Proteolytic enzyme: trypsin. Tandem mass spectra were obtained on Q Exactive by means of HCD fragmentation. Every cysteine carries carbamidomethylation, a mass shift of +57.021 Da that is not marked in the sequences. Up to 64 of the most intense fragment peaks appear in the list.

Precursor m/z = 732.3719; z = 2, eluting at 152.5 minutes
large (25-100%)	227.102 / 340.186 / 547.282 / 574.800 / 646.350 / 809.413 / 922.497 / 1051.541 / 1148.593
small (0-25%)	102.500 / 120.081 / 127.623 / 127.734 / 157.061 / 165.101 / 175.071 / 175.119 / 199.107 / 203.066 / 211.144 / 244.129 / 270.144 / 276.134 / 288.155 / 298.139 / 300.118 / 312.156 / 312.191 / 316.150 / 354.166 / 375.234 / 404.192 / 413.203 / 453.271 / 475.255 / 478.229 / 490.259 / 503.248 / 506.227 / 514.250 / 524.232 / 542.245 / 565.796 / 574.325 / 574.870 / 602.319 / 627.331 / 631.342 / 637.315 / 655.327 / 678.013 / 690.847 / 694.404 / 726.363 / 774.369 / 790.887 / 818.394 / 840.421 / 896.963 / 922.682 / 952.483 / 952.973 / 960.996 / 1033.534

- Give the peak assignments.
    175.119 y1
  375.234 y3
  490.259 y4
  547.282 y5
  646.350 y6
  809.413 y7
  922.497 y8
  1051.541 y9
  1148.593 y10
  574.800 y10++
  631.342 y11++
  203.066 b2
  316.150 b3
  413.203 b4
  542.245 b5
  655.327 b6
  818.394 b7
  1033.534 y9-H2O
  565.796 y10-H2O++
  298.139 b3-H2O
  524.232 b5-H2O
  637.315 b6-H2O
  175.071 a2
  288.155 a3
  514.250 a5
  627.331 a6
  199.107 int PE-CO
  211.144 int LP
  227.102 int PE
  340.186 int LPE
  453.271 int LPEI
  503.248 int PEIY
  602.319 int PEIYV

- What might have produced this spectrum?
  SDLPEIYVGDTVR
Probability correct: 0.99

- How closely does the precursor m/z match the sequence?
  Referenced to the computed m/z of 732.3725, the error is -0.8 ppm.